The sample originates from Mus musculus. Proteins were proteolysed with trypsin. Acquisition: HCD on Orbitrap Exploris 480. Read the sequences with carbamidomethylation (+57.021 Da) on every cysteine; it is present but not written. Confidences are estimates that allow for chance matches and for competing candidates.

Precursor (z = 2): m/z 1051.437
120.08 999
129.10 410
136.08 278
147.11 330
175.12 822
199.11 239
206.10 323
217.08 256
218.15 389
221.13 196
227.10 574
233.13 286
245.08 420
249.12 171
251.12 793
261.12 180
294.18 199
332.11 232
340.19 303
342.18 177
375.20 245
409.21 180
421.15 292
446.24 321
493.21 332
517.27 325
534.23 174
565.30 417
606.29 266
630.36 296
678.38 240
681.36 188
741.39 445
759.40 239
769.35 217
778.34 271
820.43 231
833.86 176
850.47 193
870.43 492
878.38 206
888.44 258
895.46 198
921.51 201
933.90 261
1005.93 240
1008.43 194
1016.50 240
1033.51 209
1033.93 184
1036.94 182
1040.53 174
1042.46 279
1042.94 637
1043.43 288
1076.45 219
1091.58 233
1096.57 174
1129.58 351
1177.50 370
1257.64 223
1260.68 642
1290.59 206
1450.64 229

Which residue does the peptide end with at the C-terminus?
Lysine, written K.

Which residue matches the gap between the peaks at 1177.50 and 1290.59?
Here the gap is 113.09, a match for leucine or isoleucine (L/I) with its residue mass of 113.08.

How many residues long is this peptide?
It contains 16 residues.

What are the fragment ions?
147.11 = y1 | 218.15 = y2 | 769.35 = y6 | 1076.45 = y8 | 1177.50 = y9 | 1290.59 = y10 | 245.08 = b2 | 129.10 = y1-18 | 217.08 = a2 | 421.15 = internal-PYC | 120.08 = Imm-F | 136.08 = Imm-Y

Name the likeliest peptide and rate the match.
1. DEFPYCLTCFCDLYAK [0.99]
Probably mixed in: FTDDTFDPELAATIGVDFK, charge 2, m/z 1051.50; its peaks: 249.12 = b2 | 294.18 = y2 | 409.21 = y3 | 565.30 = y5 | 678.38 = y6 | 850.47 = y8 | 921.51 = y9 | 1260.68 = y12